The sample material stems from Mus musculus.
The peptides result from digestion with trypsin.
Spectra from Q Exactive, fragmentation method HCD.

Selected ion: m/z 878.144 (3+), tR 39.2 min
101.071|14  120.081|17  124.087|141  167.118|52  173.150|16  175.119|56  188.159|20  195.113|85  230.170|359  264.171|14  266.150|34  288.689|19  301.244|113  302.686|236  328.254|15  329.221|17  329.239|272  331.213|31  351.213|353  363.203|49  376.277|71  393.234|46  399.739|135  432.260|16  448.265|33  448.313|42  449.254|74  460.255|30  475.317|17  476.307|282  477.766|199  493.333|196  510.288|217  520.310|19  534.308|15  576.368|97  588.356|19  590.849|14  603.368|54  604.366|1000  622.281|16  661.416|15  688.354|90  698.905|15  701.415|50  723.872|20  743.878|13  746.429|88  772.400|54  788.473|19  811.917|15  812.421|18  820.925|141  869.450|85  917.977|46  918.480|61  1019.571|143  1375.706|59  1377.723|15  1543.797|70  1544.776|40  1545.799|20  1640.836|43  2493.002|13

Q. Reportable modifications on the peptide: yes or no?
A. Yes (a TMT 6/10/11-plex tag on the N-terminus and a TMT 6/10/11-plex tag on K19).

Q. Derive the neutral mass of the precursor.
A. 2631.410 Da, which is the difference m/z − 1.00728 multiplied by 3.

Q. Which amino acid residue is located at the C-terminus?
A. The residue is arginine (R).

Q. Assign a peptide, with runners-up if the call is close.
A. (+229.16)-VFQPPPPPPAPSGDGATEK(+229.16)ER
Match confidence: 99%
Other contenders: nothing close

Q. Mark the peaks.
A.
101.071 immonium Q
120.081 immonium F
167.118 internal PP-CO
175.119 y1
195.113 internal PP
230.170 whole tag
266.150 internal PPA
301.244 a1
329.239 b1
331.213 y3(2+)
363.203 internal PPPA
448.313 a2
460.255 internal PPPPA
476.307 b2
510.288 y7(2+)
576.368 a3
588.356 internal TEK(+229.16)
604.366 b3
661.416 y3
688.354 y11(2+)
701.415 b4
723.872 y12(2+)
772.400 y13(2+)
811.917 y14-H2O(2+)
812.421 y14-H2O(2+)+i
820.925 y14(2+)
869.450 y15(2+)
917.977 y16(2+)
918.480 y16(2+)+i
1019.571 y7
1375.706 y11
1543.797 y13
1640.836 y14

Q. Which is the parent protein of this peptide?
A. Neurabin-2 (Ppp1r9b, Q6R891), residues 250 to 270.

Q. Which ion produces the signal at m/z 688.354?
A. m/z 688.354 is assigned as y11(2+), that is, the last 11 residues (PSGDGATEKER), charge 2+.